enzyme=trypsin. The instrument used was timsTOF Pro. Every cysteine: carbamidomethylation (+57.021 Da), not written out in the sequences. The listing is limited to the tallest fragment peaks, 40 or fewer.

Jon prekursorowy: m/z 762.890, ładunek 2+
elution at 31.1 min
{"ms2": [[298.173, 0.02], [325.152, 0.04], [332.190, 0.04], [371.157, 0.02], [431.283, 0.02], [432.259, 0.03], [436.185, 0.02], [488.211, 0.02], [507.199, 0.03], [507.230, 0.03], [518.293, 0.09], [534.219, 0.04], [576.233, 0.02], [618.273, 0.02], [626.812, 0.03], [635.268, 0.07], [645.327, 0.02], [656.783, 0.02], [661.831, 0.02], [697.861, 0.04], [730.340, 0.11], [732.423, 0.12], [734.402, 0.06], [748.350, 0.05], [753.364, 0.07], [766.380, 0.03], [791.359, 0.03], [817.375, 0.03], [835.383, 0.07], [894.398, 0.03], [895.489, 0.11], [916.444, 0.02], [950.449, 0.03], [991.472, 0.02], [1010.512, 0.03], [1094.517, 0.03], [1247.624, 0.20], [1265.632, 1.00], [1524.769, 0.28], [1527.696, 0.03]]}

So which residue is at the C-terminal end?
Lysine (K).

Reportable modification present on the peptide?
No, none to report.

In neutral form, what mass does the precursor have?
By the relation M = (m/z − 1.00728) × 2, M is 1523.765 Da.

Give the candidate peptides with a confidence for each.
MKPGTDYTISVQGK (near certain, 99%)

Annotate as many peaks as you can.
y3 = 332.190, int. PGTD = 371.157, y5 = 518.293, int. PGTDY = 534.219, int. PGTDYT = 635.268, y7 = 732.423, b8 = 894.398, y8 = 895.489, y9 = 1010.512, b10 = 1094.517, y12-H2O = 1247.624, y12 = 1265.632, parent = 1524.769